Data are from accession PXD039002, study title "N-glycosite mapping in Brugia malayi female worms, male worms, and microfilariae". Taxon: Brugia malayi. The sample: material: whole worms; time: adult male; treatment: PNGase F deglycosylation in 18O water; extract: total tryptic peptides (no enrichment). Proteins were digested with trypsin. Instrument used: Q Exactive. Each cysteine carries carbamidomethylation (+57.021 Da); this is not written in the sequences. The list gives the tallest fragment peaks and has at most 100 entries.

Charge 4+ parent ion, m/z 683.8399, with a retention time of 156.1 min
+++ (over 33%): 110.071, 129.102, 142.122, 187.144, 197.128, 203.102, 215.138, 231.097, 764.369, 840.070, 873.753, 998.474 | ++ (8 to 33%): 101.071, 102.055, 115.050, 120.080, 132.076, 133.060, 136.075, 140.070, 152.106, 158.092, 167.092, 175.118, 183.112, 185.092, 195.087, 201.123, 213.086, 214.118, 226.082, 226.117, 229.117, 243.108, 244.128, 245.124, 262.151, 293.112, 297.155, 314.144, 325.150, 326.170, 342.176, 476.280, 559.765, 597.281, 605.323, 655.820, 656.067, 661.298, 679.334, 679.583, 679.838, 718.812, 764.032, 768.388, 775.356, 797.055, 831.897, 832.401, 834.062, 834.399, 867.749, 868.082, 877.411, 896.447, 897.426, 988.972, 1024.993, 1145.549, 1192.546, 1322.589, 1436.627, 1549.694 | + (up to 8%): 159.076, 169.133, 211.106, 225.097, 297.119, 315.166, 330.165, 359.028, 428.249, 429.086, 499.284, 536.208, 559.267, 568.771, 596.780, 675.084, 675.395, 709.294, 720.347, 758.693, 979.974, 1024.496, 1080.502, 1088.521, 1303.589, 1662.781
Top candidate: ITEVNQAADKLIDEGHTEYETISR
Confidence: 99%
Modified residues: none | Calculated mass: 2731.3301 Da | Error: +0.2 ppm | Cleavages seen: 19 of 23 | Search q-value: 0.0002 | Protein's organism: Brugia malayi | Observed mass: 2731.330 Da | Order taken from the database: A8-K10, G15-H16, T21-I22
What each peak is: 101.071 Imm-Q, 102.055 Imm-E, 110.071 Imm-H, 136.075 Imm-Y, 158.092 y1-17, 167.092 int. GH-28, 175.118 y1, 183.112 int. IS-18, 187.144 a2, 195.087 int. GH, 197.128 b2-18, 201.123 int. IS, 203.102 int. TE-28, 211.106 int. EV-18, 213.086 int. TE-18, 214.118 int. VN, 215.138 b2, 229.117 int. EV, 231.097 int. TE, 243.108 int. NQ, 244.128 int. DK, 245.124 y2-17, 262.151 y2, 293.112 int. EY, 314.144 int. NQA, 315.166 int. ADK, 326.170 b3-18, 330.165 int. TEV, 342.176 int. VNQ, 428.249 int. ADKL, 476.280 y4, 559.267 y9-18^2+, 559.765 y9-18^2+ 13C, 596.780 y10^2+, 597.281 y10^2+ 13C, 605.323 y5, 661.298 y11^2+, 679.334 parent-18^4+, 679.583 parent-17^4+, 679.838 parent-17^4+ 13C, 718.812 y12^2+, 764.032 y20^3+, 768.388 y6, 775.356 y13^2+, 797.055 y21^3+, 831.897 y14^2+, 832.401 y14^2+ 13C, 840.070 y22^3+, 873.753 y23^3+, 897.426 y7, 979.974 y17-18^2+, 988.972 y17^2+, 998.474 y8, 1024.496 y18^2+, 1024.993 y18^2+ 13C, 1088.521 y19^2+, 1145.549 y20^2+, 1192.546 y10, 1303.589 y11-18, 1436.627 y12, 1549.694 y13, 1662.781 y14